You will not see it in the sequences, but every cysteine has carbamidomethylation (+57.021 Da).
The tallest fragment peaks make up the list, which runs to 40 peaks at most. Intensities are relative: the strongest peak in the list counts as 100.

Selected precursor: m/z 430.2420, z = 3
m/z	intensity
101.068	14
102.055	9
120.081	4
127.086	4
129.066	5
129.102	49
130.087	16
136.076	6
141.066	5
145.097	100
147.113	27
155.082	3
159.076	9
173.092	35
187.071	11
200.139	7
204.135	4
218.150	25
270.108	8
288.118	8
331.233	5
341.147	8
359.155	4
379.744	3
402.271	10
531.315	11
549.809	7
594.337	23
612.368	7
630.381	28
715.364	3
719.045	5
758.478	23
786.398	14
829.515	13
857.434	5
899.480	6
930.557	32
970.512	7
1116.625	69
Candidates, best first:
- TAGETAKVEALAK, 99%
Elemental formula: C55H97N15O20
Error: +0.6 ppm
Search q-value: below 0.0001
Protein match: ATP-dependent (S)-NAD(P)H-hydrate dehydratase (SMACR_05960, A0A8S8ZX70)
Protein positions: 245-257
Organism: Sordaria macrospora
Neutral mass: 1287.704 Da
Order taken from the database: G3-E4
What each peak is: 102.06 is E immonium, 129.07 is int AG, 129.10 is y1-H2O, 130.09 is y1-NH3, 145.10 is a2, 147.11 is y1, 155.08 is b2-H2O, 159.08 is int GE-CO, 173.09 is b2, 187.07 is int GE, 200.14 is y2-H2O, 218.15 is y2, 270.11 is int GET-H2O, 288.12 is int GET, 331.23 is y3, 341.15 is b4-H2O, 359.16 is b4, 379.74 is y7(2+), 402.27 is y4, 531.32 is y5, 549.81 is y11-H2O(2+), 594.34 is y12(2+), 612.37 is y6-H2O, 630.38 is y6, 758.48 is y7, 829.52 is y8, 930.56 is y9, 1116.63 is y11

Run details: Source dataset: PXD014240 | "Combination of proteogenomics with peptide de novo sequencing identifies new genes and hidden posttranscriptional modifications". The analysed material came from Sordaria macrospora. Recorded for this sample: strain: R19027 (wild type); genotype: wild type; genome: PRJNA391581; material: mycelium; time: 7 days; medium: BMM liquid medium; method: trypsin digestion, pH 8. The protein sample was treated with trypsin for digestion.